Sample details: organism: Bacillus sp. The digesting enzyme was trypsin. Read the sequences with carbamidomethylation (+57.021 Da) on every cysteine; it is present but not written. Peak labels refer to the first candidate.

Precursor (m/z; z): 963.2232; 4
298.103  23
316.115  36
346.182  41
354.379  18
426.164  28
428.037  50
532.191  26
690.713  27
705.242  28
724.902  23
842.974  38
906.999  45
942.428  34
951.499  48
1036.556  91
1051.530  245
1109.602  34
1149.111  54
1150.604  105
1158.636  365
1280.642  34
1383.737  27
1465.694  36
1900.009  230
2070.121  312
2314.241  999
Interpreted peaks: 724.902 = y13++; 842.974 = y15++ +VH; 906.999 = y17++ +GA; 1900.009 = y18+ +S; 2070.121 = y20+ +GL; 690.713 = y20+++; 2314.241 = y22+ +PF; 1149.111 = y22-NH3++; 705.242 = b6-H2O+; 298.103 = int(DEA-H2O); 316.115 = int(DEA)
Leading candidate: FDSEDEAVDIANETPFGLSGAVHTSNLERGVAFAKR
Match confidence: possible, 60%
Precursor neutral mass: 3848.864 Da